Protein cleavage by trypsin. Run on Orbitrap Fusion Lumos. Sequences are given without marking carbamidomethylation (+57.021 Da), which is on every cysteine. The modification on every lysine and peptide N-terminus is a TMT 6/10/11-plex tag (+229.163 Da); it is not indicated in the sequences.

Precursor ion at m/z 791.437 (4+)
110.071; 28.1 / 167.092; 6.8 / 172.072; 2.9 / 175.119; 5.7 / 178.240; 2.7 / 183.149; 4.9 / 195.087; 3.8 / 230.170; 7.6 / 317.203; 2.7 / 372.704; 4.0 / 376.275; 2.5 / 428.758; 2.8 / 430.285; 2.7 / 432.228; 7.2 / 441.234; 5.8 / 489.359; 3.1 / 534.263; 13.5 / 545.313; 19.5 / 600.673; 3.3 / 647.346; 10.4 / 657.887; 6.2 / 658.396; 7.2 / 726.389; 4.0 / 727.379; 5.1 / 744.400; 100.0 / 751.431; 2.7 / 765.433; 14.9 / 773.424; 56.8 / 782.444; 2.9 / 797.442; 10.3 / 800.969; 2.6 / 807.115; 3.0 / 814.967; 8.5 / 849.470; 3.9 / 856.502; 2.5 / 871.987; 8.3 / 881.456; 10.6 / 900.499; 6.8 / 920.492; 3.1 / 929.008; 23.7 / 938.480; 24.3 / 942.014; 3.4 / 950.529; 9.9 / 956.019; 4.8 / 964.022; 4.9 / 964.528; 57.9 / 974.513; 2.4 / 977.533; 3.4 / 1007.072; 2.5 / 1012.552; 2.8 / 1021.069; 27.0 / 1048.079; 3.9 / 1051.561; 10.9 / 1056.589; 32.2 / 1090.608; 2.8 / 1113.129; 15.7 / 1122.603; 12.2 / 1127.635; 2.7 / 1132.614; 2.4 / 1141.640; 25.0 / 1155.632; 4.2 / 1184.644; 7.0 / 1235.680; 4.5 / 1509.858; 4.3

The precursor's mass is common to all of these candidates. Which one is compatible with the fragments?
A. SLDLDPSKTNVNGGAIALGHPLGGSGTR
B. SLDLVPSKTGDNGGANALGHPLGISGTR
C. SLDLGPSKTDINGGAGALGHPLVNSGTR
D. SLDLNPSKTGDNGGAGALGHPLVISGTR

Answer: A
Matching the b and y ions to the spectrum gives 29 for A, 7 for B, 8 for C and 6 for D.

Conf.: very high, 99%
Fragment ions: 175.12: y1 | 534.26: y6 | 647.35: y7 | 744.40: y8 | 372.70: y8++ | 881.46: y9 | 441.23: y9++ | 938.48: y10 | 1051.56: y11 | 1122.60: y12 | 1235.68: y13 | 797.44: y23+++ | 317.20: b1 | 430.29: b2 | 545.31: b3 | 658.40: b4 | 773.42: b5 | 657.89: b8++ | 765.43: b10++ | 814.97: b11++ | 871.99: b12++ | 900.50: b13++ | 929.01: b14++ | 964.53: b15++ | 1021.07: b16++ | 1056.59: b17++ | 1113.13: b18++ | 1141.64: b19++ | 807.12: b20+++ | 726.39: y8-H2O | 727.38: y8-NH3 | 432.23: y9-H2O++ | 920.49: b14-NH3++ | 956.02: b15-NH3++ | 1012.55: b16-NH3++ | 1048.08: b17-NH3++ | 167.09: internal GH-CO | 172.07: internal NG | 195.09: internal GH | 856.50: internal PSKTNV | 110.07: Imm-H | 230.17: intact tag